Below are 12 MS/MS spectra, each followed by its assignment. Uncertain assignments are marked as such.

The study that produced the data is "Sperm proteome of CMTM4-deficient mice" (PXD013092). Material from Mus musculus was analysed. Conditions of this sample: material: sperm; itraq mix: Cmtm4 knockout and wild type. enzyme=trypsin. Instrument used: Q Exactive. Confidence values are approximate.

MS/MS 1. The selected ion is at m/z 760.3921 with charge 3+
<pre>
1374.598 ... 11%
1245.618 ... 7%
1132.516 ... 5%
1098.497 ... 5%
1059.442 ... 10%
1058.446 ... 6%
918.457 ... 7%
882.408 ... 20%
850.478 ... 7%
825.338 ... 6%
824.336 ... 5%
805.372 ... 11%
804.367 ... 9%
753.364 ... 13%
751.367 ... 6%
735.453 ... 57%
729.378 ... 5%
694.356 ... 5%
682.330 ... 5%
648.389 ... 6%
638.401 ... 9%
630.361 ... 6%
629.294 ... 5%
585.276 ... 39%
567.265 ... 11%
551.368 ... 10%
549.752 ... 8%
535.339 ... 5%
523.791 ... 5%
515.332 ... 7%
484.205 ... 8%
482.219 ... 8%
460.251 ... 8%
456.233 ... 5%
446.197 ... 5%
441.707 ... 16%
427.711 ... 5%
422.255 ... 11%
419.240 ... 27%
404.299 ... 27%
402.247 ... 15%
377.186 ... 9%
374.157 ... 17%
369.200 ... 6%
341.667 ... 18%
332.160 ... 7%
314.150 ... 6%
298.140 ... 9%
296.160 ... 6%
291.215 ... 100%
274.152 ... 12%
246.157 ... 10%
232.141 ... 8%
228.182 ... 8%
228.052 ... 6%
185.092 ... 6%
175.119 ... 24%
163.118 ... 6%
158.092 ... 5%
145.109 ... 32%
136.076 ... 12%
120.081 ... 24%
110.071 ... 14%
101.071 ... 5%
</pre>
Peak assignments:
Imm-Q	101.07
Imm-H	110.07
Imm-F	120.08
cleaved tag	145.11
int(PS)	185.09
b1+	232.14
y1+	291.22
int(EPA)	298.14
int(PSF-H2O)	314.15
int(PSF)	332.16
b5++	341.67
b2+	369.20
b6++	377.19
y2+	404.30
b7++	441.71
b3+	456.23
b9-H2O++	549.75
y3+	551.37
b4-H2O+	567.27
b4+	585.28
y4+	638.40
b5+	682.33
y5+	735.45
b6+	753.36
y6+	850.48
b7+	882.41
b9-H2O+	1098.50
ID: (+144.10)-SHSEPAEFSAQLDPSFIK(+144.10) at M+1
Certainty: very strong, 99%
Formula: C97[13C]6H156N24[15N]2O32 | Protein: 3-mercaptopyruvate sulfurtransferase (Mpst, Q99J99)

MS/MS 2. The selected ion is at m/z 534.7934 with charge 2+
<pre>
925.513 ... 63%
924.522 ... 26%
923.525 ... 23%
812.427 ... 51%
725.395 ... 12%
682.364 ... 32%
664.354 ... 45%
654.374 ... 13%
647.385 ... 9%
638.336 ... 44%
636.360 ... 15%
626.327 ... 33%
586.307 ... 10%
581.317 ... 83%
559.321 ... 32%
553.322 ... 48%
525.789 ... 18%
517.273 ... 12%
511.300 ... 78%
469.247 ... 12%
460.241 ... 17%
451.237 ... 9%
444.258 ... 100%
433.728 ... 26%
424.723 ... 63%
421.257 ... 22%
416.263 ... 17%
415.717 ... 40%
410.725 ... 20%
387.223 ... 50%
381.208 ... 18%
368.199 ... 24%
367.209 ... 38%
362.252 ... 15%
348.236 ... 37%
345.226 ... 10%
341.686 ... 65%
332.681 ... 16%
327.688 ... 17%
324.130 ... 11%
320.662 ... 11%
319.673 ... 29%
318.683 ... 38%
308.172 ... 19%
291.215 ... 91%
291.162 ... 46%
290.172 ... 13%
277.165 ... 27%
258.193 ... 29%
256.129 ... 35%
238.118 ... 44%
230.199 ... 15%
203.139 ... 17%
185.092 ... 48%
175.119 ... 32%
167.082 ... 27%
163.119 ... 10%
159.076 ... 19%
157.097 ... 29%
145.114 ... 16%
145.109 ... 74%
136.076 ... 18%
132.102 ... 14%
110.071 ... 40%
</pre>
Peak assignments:
Imm-H	110.07
y1+	132.10
cleaved tag	145.11
y2+	203.14
a1+	230.20
int(PSA-H2O)	238.12
int(PSA)	256.13
b1+	258.19
y3+	290.17
b4++	291.16
int(GEH)	324.13
b5-H2O++	332.68
b5++	341.69
b6-H2O++	381.21
y4+	387.22
a3+	416.26
b7-H2O++	424.72
b7++	433.73
b3+	444.26
b8-H2O++	460.24
b8++	469.25
precursor-H2O++	525.79
a4+	553.32
b4+	581.32
a5+	654.37
b5-H2O+	664.35
b5+	682.36
ID: (+144.10)-IGEHTPSAL
Certainty: very strong, 99%
Formula: C44[13C]3H77N12[15N]O15 | Protein: Fructose-bisphosphate aldolase A (Aldoa, P05064) | Specificity: one end was not made by the enzyme

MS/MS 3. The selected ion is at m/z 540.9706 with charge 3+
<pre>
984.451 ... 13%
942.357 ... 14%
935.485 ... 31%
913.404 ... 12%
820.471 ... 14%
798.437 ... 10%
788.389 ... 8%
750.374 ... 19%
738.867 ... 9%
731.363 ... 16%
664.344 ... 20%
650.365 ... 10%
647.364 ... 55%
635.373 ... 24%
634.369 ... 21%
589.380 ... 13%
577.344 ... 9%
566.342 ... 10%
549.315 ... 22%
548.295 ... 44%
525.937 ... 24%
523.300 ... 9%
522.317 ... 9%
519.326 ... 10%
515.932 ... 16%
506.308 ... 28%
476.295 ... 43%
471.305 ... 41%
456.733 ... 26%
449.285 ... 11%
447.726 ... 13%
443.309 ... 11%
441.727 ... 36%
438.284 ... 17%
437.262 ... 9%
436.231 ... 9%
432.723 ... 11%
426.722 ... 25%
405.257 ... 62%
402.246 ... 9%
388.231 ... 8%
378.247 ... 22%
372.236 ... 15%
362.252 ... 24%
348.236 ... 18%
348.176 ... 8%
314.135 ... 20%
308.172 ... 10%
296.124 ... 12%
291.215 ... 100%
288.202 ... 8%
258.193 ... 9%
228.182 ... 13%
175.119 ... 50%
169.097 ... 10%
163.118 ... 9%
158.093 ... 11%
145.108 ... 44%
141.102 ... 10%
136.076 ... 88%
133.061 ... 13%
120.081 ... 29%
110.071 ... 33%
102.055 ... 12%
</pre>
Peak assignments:
Imm-F	120.08
cleaved tag	145.11
y1+	291.22
int(PTD-H2O)	296.12
int(PTD)	314.14
y2+	405.26
y3+	476.30
b3+	548.30
y4+	589.38
b4+	647.36
ID: (+144.10)-FQQVPTDALANK(+144.10) at M+1
Certainty: very strong, 99%
Formula: C67[13C]6H118N18[15N]2O21 | Protein: La-related protein 1 (Larp1, Q6ZQ58)

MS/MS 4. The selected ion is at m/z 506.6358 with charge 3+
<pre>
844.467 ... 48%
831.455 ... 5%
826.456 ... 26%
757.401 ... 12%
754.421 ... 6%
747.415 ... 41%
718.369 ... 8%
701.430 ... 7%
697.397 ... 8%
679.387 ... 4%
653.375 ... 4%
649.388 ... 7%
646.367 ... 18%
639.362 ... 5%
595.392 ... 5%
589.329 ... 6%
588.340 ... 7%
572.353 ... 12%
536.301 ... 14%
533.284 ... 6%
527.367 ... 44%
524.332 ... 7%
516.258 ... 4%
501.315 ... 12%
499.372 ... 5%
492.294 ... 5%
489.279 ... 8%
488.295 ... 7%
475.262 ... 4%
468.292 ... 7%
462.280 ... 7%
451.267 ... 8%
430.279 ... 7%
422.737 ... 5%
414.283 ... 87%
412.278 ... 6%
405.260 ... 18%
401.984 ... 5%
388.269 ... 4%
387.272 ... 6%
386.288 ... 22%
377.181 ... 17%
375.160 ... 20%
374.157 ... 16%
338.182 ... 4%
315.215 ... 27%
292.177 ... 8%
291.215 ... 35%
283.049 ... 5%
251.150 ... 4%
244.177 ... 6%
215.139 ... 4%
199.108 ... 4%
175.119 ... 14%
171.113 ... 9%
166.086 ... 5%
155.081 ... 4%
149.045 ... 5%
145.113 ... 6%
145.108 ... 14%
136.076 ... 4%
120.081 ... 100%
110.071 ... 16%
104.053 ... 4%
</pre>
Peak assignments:
Imm-F	120.08
cleaved tag	145.11
int(PG)	155.08
y1+	166.09
int(AV)	171.11
int(PT)	199.11
int(TL)	215.14
b1+	244.18
b2+	315.22
y4+	377.18
a3+	386.29
b3+	414.28
y8++	422.74
int(PTLR)	468.29
a4+	499.37
y5-NH3+	516.26
b4+	527.37
y5+	533.28
y6+	646.37
y7+	747.42
y8-H2O+	826.46
y8+	844.47
ID: (+144.10)-VAVLFPTLRPGGF
Certainty: very strong, 99%
Formula: C71[13C]3H116N17[15N]O16 | Protein: Sequestosome-1 (Sqstm1, Q64337) | Specificity: one end was not made by the enzyme

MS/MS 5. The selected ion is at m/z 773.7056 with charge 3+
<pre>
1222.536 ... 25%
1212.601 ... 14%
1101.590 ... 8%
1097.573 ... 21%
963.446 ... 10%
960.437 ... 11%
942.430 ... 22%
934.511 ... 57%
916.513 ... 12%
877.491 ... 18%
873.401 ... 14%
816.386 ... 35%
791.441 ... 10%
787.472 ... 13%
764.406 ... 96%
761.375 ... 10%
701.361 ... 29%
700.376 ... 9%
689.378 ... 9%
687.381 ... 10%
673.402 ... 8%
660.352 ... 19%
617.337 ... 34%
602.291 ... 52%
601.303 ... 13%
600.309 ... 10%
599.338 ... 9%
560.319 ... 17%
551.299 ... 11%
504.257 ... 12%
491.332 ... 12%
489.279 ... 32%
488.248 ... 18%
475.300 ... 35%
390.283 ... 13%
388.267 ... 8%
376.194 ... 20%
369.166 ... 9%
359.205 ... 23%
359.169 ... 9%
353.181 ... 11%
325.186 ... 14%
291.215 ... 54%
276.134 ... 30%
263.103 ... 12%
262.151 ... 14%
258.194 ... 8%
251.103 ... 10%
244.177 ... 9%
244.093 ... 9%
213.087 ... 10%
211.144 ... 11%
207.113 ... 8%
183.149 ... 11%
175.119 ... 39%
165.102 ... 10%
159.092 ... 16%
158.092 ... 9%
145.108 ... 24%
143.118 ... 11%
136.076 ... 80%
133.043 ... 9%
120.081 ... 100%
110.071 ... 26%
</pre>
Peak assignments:
Imm-F	120.08
Imm-Y	136.08
cleaved tag	145.11
y1-NH3+	158.09
y1+	175.12
int(EN)	244.09
b1+	244.18
y2+	262.15
int(FD)	263.10
int(FQ)	276.13
y3-NH3+	359.17
b2+	359.21
y3+	376.19
b3+	488.25
y4+	489.28
y5-NH3+	600.31
b4+	602.29
y5+	617.34
b5+	701.36
y6+	764.41
b6+	816.39
b7+	873.40
y7+	877.49
y8+	934.51
b8-H2O+	942.43
b8+	960.44
y9+	1097.57
y10+	1212.60
b10+	1222.54
ID: (+144.10)-VN(+0.98)ENVDGSFDYGIFQINSR
Certainty: very strong, 99%
Formula: C99[13C]3H151N26[15N]O35 | Protein: Lysozyme-like protein 6 (Lyzl6, Q9DA11)

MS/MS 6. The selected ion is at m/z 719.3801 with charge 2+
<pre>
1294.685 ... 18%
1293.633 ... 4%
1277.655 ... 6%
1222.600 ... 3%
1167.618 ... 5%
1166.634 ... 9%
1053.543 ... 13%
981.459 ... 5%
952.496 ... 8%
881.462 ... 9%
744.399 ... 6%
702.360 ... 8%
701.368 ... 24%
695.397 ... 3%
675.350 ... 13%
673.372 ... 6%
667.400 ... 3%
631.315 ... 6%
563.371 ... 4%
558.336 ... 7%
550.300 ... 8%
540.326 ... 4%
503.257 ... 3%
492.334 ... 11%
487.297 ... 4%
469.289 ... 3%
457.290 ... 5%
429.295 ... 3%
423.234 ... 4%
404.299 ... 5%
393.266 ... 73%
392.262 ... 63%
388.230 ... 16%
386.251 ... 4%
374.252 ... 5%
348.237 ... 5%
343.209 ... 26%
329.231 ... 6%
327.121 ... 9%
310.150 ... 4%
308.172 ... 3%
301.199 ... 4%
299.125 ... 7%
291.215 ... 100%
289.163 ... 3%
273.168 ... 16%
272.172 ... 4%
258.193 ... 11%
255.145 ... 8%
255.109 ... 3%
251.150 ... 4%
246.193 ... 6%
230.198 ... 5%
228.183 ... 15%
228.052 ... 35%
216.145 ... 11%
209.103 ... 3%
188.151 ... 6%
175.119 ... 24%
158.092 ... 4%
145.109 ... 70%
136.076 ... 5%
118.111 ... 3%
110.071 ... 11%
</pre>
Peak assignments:
Imm-Y	136.08
cleaved tag	145.11
y1-NH3+	158.09
y1+	175.12
a1+	188.15
b1+	216.15
y2-NH3+	255.15
y2+	272.17
b2+	329.23
y3+	343.21
a3+	429.30
b3+	457.29
b4-H2O+	540.33
b4+	558.34
y9+	981.46
y11+	1222.60
ID: (+144.10)-ALQTTYGTN(+0.98)APR
Certainty: strong, 95%
Formula: C59[13C]3H100N17[15N]O21 | Protein: Aflatoxin B1 aldehyde reductase member 2 (Akr7a2, Q8CG76)

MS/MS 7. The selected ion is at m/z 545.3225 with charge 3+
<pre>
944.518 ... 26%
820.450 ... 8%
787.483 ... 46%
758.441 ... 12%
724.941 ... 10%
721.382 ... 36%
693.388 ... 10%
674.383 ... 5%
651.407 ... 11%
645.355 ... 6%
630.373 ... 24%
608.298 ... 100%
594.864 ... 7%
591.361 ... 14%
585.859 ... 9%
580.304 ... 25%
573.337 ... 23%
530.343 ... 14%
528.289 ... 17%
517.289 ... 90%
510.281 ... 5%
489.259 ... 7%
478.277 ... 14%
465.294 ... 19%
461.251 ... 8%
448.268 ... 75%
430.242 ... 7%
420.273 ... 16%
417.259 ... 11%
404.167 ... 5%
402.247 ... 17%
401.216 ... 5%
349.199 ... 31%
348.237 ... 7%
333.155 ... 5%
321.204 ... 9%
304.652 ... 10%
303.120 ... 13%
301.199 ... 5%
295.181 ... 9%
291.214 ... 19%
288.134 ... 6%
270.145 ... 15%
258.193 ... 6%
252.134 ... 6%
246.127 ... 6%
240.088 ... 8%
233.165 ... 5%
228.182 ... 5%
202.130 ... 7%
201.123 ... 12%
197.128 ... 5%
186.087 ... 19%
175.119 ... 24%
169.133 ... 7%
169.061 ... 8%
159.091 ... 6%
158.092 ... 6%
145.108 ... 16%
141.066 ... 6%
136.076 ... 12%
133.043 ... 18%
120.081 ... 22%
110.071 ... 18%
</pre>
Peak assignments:
Imm-F	120.08
cleaved tag	145.11
a2+	158.09
b2-NH3+	169.06
y1+	175.12
b2+	186.09
b3+	333.16
y4-NH3+	461.25
y4+	478.28
y8++	530.34
y9-H2O++	585.86
y5+	591.36
y9++	594.86
y10++	651.41
y11++	724.94
y7+	787.48
ID: ANFLEK(+144.10)PVLGFVR
Certainty: very strong, 99%
Formula: C75[13C]3H124N19[15N]O18 | Protein: Band 3 anion transport protein (Slc4a1, P04919)

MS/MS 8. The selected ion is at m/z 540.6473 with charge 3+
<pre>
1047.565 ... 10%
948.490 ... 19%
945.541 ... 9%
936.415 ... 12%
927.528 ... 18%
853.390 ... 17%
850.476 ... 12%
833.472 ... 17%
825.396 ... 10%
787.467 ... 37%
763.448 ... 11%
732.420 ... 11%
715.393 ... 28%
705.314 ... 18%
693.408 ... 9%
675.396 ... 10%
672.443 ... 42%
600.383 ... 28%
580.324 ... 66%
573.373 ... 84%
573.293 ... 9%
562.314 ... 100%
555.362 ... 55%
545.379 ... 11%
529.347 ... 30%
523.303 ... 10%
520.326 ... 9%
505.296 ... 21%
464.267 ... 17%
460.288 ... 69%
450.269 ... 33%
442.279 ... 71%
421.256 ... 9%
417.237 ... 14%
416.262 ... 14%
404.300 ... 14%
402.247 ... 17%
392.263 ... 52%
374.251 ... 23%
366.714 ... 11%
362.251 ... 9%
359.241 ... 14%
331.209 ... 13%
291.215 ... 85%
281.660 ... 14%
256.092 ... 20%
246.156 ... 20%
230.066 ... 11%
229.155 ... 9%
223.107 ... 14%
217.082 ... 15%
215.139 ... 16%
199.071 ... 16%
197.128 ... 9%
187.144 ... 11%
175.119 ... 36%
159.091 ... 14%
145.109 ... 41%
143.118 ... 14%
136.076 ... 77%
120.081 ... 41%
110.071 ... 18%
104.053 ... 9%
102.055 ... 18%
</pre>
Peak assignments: none made
ID: unidentified

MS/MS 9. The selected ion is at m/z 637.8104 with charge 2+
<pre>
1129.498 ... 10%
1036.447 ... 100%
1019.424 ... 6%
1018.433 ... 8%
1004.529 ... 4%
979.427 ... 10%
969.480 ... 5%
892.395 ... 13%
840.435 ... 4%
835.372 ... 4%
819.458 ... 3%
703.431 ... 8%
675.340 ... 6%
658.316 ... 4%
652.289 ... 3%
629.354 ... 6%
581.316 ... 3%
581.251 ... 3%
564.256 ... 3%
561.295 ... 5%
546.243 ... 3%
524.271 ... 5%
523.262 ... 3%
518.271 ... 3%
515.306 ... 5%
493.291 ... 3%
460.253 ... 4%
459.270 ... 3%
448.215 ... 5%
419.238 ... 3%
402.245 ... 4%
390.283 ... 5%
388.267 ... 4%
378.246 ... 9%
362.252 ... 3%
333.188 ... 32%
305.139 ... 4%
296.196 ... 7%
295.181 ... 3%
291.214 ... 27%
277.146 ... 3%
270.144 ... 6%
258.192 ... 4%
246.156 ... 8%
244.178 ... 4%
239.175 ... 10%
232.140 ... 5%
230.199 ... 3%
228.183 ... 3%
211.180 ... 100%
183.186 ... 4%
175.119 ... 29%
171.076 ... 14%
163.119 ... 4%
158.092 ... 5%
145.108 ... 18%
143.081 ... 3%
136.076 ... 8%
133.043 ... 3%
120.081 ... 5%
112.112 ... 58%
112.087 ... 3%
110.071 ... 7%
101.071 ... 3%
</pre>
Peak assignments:
Imm-Q	101.07
Imm-R-NH3	112.09
Imm-F	120.08
Imm-C(cam)	133.04
Imm-Y	136.08
cleaved tag	145.11
y1-NH3+	158.09
y1+	175.12
a1+	277.15
b1+	305.14
y4+	523.26
b3+	581.25
b4+	652.29
y7+	840.44
y8+	969.48
ID: (+144.10)-C(+57.02)EFAVGYQR at M+1
Certainty: moderate, 80%

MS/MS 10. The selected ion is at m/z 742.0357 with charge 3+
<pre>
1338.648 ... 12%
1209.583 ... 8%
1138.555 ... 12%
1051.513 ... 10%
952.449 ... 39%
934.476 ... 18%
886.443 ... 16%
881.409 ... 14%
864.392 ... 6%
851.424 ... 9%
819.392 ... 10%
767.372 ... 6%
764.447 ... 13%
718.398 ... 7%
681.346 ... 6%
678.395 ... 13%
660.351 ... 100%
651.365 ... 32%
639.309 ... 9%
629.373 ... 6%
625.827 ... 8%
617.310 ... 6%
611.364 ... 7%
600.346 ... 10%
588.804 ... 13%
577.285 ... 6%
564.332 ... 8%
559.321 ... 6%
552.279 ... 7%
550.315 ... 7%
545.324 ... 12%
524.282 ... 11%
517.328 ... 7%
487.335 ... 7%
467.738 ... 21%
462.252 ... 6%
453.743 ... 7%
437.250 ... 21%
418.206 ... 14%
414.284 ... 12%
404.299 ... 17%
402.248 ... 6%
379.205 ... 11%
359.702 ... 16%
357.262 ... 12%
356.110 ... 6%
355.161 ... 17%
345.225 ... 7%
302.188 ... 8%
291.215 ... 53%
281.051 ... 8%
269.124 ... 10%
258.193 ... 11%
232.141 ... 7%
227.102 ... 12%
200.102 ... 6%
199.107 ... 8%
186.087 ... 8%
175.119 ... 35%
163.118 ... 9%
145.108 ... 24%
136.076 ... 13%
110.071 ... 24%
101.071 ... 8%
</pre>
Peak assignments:
Imm-Q	101.07
Imm-Y	136.08
cleaved tag	145.11
y1+	175.12
b1+	258.19
int(PEQ)	355.16
b2+	357.26
b3+	414.28
y3+	437.25
a4+	517.33
b4+	545.32
y4+	552.28
y5+	639.31
b5+	660.35
y6+	767.37
y7-NH3+	864.39
y7+	881.41
b7+	886.44
y8+	952.45
y9+	1051.51
y10+	1138.56
y11+	1209.58
ID: (+144.10)-LVGMDPEQASVANQSDYVR at M+1
Certainty: very strong, 99%
Formula: C91[13C]3H151N26[15N]O33S | Protein: Palmitoyltransferase ZDHHC20 (Zdhhc20, Q5Y5T1)

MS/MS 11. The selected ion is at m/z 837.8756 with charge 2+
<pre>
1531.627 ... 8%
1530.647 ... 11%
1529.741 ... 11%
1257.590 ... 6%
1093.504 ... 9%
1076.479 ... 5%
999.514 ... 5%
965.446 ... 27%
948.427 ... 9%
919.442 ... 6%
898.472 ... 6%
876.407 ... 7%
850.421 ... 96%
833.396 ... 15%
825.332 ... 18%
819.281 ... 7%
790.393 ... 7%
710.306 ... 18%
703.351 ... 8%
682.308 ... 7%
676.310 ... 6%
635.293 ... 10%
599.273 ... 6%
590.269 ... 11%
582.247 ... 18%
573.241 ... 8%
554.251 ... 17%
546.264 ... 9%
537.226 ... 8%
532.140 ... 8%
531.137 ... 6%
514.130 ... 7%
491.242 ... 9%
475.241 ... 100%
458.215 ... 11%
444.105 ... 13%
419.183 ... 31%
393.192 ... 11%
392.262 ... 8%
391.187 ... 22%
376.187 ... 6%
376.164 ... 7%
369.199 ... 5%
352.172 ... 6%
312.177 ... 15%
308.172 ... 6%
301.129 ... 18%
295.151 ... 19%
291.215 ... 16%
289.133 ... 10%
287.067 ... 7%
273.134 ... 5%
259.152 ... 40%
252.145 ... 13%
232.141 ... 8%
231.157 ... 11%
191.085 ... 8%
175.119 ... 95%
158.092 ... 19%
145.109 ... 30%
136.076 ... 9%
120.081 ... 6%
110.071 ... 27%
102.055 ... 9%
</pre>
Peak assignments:
Imm-H	110.07
Imm-F	120.08
Imm-Y	136.08
cleaved tag	145.11
y1-NH3+	158.09
y1+	175.12
a1+	231.16
b1+	259.15
int(YH-CO)	273.13
y2-NH3+	295.15
int(YH)	301.13
y2+	312.18
int(N(+0.98)FL)	376.19
a2+	391.19
b2+	419.18
y3-NH3+	458.22
y3+	475.24
a3+	554.25
y4-NH3+	573.24
b3+	582.25
y4+	590.27
a4+	682.31
y5+	703.35
b4+	710.31
b5+	825.33
y6-NH3+	833.40
y6+	850.42
y7-NH3+	948.43
y7+	965.45
y8-NH3+	1076.48
y8+	1093.50
ID: (+144.10)-NC(+57.02)YQN(+0.98)FLDYHR
Certainty: very strong, 99%
Formula: C71[13C]3H103N20[15N]O22S | Protein: Cytochrome c oxidase subunit 6B2 (Cox6b2, Q80ZN9)

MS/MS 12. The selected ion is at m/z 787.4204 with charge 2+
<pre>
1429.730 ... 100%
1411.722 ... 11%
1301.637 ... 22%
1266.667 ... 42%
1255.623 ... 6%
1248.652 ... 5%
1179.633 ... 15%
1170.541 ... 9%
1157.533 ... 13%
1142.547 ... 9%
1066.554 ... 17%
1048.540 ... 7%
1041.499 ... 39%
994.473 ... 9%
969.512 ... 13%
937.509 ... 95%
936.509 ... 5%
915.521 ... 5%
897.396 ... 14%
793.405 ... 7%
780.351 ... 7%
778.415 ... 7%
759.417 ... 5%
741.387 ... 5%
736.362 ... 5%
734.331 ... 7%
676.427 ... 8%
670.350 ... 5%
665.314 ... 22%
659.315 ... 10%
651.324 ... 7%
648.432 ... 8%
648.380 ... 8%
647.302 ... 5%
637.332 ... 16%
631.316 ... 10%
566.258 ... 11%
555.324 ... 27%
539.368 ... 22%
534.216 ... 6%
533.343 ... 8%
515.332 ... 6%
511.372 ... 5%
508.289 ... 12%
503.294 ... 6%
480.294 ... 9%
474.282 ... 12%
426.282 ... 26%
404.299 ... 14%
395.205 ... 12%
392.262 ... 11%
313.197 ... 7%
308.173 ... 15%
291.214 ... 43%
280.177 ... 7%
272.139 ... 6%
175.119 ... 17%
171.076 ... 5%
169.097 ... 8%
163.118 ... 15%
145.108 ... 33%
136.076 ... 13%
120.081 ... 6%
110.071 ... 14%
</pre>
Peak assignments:
Imm-Y	136.08
cleaved tag	145.11
a1+	280.18
y1+	291.21
b1+	308.17
b2+	395.21
y2+	404.30
a3+	480.29
b3+	508.29
y3-H2O+	515.33
y3+	533.34
int(PVAD(+21.98)E)	534.22
b4+	637.33
int(PVAD(+21.98)EL)	647.30
y4+	670.35
y5+	741.39
precursor-H2O++	778.42
y7+	937.51
b8+	1041.50
y8-H2O+	1048.54
y8+	1066.55
a9+	1142.55
b9+	1170.54
y9+	1179.63
y10-H2O+	1248.65
y10+	1266.67
ID: (+144.10)-YSLEPVADELK(+144.10) + a sodium ion in place of a proton (+21.982 Da) (site open)
Certainty: strong, 90%
Protein: Phosphoglycerate kinase 2 (Pgk2, P09041)